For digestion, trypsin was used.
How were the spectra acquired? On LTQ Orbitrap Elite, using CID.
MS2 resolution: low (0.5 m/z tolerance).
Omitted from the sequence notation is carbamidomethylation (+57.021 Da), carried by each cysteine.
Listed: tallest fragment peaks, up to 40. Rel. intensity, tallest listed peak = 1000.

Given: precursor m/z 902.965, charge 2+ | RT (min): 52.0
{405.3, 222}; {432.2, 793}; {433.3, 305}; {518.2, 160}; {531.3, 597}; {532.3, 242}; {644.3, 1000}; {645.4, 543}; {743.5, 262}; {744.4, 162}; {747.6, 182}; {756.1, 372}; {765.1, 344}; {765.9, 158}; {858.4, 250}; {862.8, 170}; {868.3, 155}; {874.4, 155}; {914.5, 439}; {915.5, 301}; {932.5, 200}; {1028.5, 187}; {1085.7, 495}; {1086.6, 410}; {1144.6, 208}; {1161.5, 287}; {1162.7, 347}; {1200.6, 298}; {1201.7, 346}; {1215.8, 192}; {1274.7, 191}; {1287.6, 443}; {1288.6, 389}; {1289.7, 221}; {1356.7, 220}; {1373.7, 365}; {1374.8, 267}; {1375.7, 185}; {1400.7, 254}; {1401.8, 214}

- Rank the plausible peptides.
  LYQLSDGNGNVLVQER
Conf.: almost certain
Alternative assignments: none close

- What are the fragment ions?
  y(3)+ 432.2 | y(4)+ 531.3 | y(5)+ 644.3 | y(6)+ 743.5 | y(8)+ 914.5 | y(9)+ 1028.5 | y(10)+ 1085.7 | y(11)+ 1200.6 | y(12)+ 1287.6 | y(13)+ 1400.7 | y(14)++ 765.1 | b(3)+ 405.3 | b(4)+ 518.2 | b(11)+ 1161.5 | b(12)+ 1274.7 | b(13)+ 1373.7 | b(8)-NH3+ 874.4 | b(11)-NH3+ 1144.6 | b(13)-NH3+ 1356.7 | y(3)+ iso1 433.3 | y(4)+ iso1 532.3 | y(5)+ iso1 645.4 | y(6)+ iso1 744.4 | y(8)+ iso1 915.5 | y(10)+ iso1 1086.6 | y(12)+ iso1 1288.6 | b(13)+ iso1 1374.8 | y(13)+ iso1 1401.8

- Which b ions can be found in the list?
  b3, b4, b11, b12 and b13.

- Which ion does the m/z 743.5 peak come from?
  The peak at m/z 743.5 is y(6)+: the last 6 residues (VLVQER), charge 1+.